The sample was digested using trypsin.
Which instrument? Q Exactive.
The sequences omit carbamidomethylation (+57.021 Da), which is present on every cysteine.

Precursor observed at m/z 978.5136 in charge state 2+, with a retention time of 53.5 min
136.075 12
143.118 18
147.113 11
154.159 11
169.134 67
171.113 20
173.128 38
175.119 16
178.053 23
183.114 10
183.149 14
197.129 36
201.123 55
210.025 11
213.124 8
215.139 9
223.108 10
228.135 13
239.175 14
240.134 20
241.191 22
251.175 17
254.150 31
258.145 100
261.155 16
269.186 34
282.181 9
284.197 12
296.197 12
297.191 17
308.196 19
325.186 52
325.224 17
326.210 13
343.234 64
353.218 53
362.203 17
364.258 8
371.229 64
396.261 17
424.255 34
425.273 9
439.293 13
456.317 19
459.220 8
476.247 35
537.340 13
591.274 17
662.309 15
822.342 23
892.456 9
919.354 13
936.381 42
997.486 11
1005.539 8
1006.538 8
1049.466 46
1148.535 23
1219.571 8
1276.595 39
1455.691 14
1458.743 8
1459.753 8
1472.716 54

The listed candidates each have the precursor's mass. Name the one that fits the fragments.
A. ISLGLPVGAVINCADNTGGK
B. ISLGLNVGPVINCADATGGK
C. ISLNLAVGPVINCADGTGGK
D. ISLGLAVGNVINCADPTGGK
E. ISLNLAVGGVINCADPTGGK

(A)

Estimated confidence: very high, 98%
Assignments:
147.113	y1
261.155	y3
362.203	y4
476.247	y5
591.274	y6
662.309	y7
822.342	y8
936.381	y9
1049.466	y10
1148.535	y11
1219.571	y12
1276.595	y13
1472.716	y15
201.123	b2
371.229	b4
459.220	y5-NH3
919.354	y9-NH3
1455.691	y15-NH3
183.114	b2-H2O
296.197	b3-H2O
353.218	b4-H2O
173.128	a2
343.234	a4
143.118	internal LG-CO
169.134	internal PV-CO
171.113	internal LG
197.129	internal PV
228.135	internal IN
240.134	internal SLG-H2O
254.150	internal PVG
258.145	internal SLG
284.197	internal LGL
325.186	internal PVGA
424.255	internal PVGAV
537.340	internal PVGAVI